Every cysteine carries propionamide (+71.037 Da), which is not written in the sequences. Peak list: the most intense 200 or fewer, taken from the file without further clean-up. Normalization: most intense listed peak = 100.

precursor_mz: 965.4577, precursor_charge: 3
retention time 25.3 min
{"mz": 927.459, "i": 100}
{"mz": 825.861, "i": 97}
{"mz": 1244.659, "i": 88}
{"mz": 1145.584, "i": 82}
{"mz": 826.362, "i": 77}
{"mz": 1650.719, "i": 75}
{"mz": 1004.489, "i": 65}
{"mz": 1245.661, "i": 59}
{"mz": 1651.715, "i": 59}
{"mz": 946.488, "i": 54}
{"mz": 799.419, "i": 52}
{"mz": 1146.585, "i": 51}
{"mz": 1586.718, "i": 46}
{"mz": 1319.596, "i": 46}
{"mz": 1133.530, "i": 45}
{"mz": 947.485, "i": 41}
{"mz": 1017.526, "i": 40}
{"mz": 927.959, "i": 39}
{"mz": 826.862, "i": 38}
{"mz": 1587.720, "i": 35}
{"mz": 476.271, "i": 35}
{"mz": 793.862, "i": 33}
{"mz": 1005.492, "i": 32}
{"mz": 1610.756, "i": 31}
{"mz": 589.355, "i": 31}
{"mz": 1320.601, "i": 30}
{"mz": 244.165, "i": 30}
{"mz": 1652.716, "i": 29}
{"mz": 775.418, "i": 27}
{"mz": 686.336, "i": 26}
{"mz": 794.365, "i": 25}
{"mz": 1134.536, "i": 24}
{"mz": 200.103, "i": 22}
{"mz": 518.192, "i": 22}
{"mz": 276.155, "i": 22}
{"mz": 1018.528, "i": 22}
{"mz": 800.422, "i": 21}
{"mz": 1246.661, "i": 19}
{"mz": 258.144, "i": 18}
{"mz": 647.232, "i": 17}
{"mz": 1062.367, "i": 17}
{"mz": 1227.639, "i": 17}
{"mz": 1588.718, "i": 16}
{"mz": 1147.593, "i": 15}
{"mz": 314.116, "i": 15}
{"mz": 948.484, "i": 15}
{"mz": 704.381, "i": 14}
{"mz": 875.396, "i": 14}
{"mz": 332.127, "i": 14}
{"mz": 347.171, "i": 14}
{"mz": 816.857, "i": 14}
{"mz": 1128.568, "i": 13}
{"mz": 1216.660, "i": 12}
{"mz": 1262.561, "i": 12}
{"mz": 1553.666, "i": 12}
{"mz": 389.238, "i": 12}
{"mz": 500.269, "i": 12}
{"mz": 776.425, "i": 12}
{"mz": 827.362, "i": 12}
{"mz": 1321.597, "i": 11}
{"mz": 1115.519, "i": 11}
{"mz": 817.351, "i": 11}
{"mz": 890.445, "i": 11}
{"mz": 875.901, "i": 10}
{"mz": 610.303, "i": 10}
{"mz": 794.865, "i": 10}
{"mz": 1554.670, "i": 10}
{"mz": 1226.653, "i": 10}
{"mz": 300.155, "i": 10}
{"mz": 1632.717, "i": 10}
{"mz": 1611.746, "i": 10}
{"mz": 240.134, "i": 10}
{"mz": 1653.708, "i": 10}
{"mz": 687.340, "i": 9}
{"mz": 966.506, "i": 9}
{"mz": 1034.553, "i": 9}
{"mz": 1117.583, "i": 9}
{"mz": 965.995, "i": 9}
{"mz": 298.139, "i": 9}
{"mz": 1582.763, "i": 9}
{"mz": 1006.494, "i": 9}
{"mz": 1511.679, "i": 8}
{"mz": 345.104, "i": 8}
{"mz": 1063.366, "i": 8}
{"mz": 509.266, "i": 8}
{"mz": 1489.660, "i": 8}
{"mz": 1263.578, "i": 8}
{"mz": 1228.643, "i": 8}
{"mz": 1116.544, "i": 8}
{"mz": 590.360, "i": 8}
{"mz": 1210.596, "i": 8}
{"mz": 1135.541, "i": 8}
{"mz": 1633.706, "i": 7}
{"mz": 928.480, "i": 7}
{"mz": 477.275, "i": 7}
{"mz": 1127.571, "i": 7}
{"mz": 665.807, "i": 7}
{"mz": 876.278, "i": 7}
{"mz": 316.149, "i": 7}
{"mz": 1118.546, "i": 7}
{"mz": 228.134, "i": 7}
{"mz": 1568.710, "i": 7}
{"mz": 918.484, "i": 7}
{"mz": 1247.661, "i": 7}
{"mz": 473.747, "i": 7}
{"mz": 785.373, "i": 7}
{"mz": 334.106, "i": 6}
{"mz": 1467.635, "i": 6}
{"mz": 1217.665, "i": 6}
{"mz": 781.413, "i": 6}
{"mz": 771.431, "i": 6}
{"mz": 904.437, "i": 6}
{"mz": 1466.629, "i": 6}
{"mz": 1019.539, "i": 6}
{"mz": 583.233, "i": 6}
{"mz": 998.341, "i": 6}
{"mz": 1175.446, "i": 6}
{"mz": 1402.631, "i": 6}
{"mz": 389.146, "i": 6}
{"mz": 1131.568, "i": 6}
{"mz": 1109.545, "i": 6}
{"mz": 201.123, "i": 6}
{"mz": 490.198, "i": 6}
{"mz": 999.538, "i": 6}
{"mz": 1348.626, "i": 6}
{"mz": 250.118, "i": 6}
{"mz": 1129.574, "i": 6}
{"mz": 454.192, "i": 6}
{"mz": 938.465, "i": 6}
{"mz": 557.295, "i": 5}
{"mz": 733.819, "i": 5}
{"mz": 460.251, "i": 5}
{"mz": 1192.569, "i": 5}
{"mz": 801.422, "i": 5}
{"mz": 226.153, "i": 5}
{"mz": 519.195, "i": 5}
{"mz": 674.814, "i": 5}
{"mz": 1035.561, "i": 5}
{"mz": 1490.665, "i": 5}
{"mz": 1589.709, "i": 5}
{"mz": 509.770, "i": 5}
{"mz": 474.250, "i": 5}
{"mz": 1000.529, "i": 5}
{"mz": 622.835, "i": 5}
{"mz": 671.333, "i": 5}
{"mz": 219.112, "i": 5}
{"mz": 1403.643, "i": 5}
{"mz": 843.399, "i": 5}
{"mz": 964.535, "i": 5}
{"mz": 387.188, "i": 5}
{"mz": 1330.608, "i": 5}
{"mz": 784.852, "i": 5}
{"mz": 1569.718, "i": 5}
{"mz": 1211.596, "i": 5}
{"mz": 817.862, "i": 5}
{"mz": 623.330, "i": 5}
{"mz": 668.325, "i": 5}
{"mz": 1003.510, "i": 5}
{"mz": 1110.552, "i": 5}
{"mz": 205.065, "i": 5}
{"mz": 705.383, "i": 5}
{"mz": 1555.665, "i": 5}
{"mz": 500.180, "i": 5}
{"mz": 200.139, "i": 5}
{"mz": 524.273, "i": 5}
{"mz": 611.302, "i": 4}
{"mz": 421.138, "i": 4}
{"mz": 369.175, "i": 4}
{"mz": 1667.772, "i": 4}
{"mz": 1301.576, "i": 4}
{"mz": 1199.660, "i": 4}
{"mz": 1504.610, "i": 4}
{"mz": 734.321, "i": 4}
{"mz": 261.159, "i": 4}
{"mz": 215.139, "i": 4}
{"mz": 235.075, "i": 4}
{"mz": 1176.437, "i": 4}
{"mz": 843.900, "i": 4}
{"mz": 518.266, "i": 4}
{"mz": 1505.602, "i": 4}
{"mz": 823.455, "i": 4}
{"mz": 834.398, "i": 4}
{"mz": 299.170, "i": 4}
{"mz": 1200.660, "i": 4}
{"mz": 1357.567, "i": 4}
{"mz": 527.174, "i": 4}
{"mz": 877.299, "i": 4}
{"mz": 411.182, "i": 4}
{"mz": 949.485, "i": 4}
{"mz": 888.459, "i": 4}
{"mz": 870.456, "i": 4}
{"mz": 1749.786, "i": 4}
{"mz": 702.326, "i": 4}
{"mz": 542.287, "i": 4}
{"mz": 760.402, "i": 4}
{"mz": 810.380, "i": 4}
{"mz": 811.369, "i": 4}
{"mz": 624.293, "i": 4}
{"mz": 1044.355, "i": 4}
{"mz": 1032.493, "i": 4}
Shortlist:
* KEELGELFAQVPSM[+15.9949]GEEGGDADLSIEK - 0.99
Mods: oxidation on M14
Precursor mass error: -0.9 ppm
Share of listed intensity explained: 75%
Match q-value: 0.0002
From protein: Spectrin beta chain, erythrocytic (SPTB, P11277)
Taxon: Homo sapiens
Precursor neutral mass: 2893.351 Da
Order not shown by the fragments: K1-E2, G15-E16, E26-K27
Explained peaks:
  200.103 internal-AQ
  200.139 internal-QV-CO
  201.123 internal-LS
  205.065 internal-M[+15.9949]G
  219.112 internal-FA
  228.134 internal-QV
  235.075 internal-SM[+15.9949]
  240.134 b2-H2O+
  258.144 b2+
  261.159 internal-LF
  276.155 y2+
  298.139 internal-DLS-H2O
  299.170 internal-AQV
  300.155 internal-ELG
  314.116 internal-PSM[+15.9949]-H2O
  316.149 internal-DLS
  332.127 internal-PSM[+15.9949]
  334.106 internal-M[+15.9949]GE
  347.171 internal-FAQ
  369.175 b3-H2O+
  387.188 b3+
  389.146 internal-PSM[+15.9949]G
  389.238 y3+
  421.138 internal-SM[+15.9949]GE
  473.747 b8++
  474.250 b8++ 13C
  476.271 y4+
  477.275 y4+ 13C
  500.269 b4+
  509.266 b9++
  509.770 b9++ 13C
  518.192 internal-PSM[+15.9949]GE
  519.195 internal-PSM[+15.9949]GE 13C
  557.295 b5+
  589.355 y5+
  590.360 y5+ 13C
  622.835 b11++
  647.232 internal-PSM[+15.9949]GEE
  668.325 b6-H2O+
  686.336 b6+
  687.340 b6+ 13C
  704.381 y6+
  705.383 y6+ 13C
  733.819 y14++
  734.321 y14++ 13C
  775.418 y7+
  776.425 y7+ 13C
  781.413 b7-H2O+
  793.862 y16-CH4SO++
  794.365 y16-CH4SO++ 13C
  794.865 y16-CH4SO++ 13C2
  799.419 b7+
  800.422 b7+ 13C
  801.422 b7+ 13C2
  816.857 y16-H2O++
  817.351 y16-H2O++ 13C
  825.861 y16++
  826.362 y16++ 13C
  826.862 y16++ 13C2
  827.362 y16++ 13C3
  843.399 y17-CH4SO++
  843.900 y17-CH4SO++ 13C
  875.396 y17++
  875.901 y17++ 13C
  890.445 y8+
  928.480 b8-H2O+
  946.488 b8+
  947.485 b8+ 13C
  948.484 b8+ 13C2
  949.485 b8+ 13C3
  1004.489 y10+
  1005.492 y10+ 13C
  1006.494 y10+ 13C2
  1017.526 b9+
  1018.528 b9+ 13C
  1019.539 b9+ 13C2
  1115.519 y11-H2O+
  1117.583 a10+
  1127.571 b10-H2O+
  1133.530 y11+
  1134.536 y11+ 13C
  1135.541 y11+ 13C2
  1145.584 b10+
  1146.585 b10+ 13C
  1147.593 b10+ 13C2
  1216.660 a11+
  1217.665 a11+ 13C
  1244.659 b11+
  1245.661 b11+ 13C
  1246.661 b11+ 13C2
  1247.661 b11+ 13C3
  1301.576 y13-H2O+
  1319.596 y13+
  1320.601 y13+ 13C
  1321.597 y13+ 13C2
  1402.631 y14-CH4SO+
  1403.643 y14-CH4SO+ 13C
  1466.629 y14+
  1467.635 y14+ 13C
  1489.660 y15-CH4SO+
  1490.665 y15-CH4SO+ 13C
  1553.666 y15+
  1554.670 y15+ 13C
  1555.665 y15+ 13C2
  1586.718 y16-CH4SO+
  1587.720 y16-CH4SO+ 13C
  1588.718 y16-CH4SO+ 13C2
  1589.709 y16-CH4SO+ 13C3
  1632.717 y16-H2O+
  1633.706 y16-H2O+ 13C
  1650.719 y16+
  1651.715 y16+ 13C
  1652.716 y16+ 13C2
  1653.708 y16+ 13C3
  1749.786 y17+

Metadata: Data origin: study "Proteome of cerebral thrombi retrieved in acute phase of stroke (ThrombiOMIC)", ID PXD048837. Origin (species): Homo sapiens. Sample conditions: material: cerebral thrombus; clinical group: acute ischemic stroke with large vessel occlusion; treatment: mechanical thrombectomy; extract: gel portion 130-40 kDa, in-gel tryptic digest. Proteolysis: trypsin. Instrument: Q Exactive (fragmentation by HCD).